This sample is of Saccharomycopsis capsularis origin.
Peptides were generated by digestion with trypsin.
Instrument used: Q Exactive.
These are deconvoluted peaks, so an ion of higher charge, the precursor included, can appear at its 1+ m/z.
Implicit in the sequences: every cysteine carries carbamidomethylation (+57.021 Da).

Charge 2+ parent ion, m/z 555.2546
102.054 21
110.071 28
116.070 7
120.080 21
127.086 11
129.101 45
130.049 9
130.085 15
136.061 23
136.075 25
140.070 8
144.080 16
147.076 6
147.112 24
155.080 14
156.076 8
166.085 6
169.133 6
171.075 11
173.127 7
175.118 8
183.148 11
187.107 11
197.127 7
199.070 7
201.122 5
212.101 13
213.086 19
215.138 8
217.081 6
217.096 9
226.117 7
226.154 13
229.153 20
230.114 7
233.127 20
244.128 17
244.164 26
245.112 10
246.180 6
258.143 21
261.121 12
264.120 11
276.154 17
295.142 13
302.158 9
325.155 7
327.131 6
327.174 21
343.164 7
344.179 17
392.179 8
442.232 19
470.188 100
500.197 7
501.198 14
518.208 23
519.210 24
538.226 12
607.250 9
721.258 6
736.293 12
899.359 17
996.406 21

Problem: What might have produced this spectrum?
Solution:
1) LPYESEDEK (confident)

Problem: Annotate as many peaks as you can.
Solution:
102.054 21 Imm-E
110.071 28 ?
116.070 7 ?
120.080 21 ?
127.086 11 ?
129.101 45 y1-H2O+
130.049 9 ?
130.085 15 y1-NH3+
136.061 23 ?
136.075 25 Imm-Y
140.070 8 ?
144.080 16 ?
147.076 6 ?
147.112 24 y1+
155.080 14 ?
156.076 8 ?
166.085 6 ?
169.133 6 ?
171.075 11 ?
173.127 7 ?
175.118 8 ?
183.148 11 a2+
187.107 11 ?
197.127 7 ?
199.070 7 ?
201.122 5 ?
212.101 13 ?
213.086 19 ?
215.138 8 ?
217.081 6 ?
217.096 9 ?
226.117 7 ?
226.154 13 ?
229.153 20 ?
230.114 7 ?
233.127 20 ?
244.128 17 ?
244.164 26 ?
245.112 10 ?
246.180 6 ?
258.143 21 y2-H2O+
261.121 12 ?
264.120 11 ?
276.154 17 y2+
295.142 13 ?
302.158 9 ?
325.155 7 ?
327.131 6 ?
327.174 21 ?
343.164 7 ?
344.179 17 ?
392.179 8 ?
442.232 19 ?
470.188 100 ?
500.197 7 ?
501.198 14 ?
518.208 23 ?
519.210 24 ?
538.226 12 ?
607.250 9 y5+
721.258 6 ?
736.293 12 y6+
899.359 17 y7+
996.406 21 y8+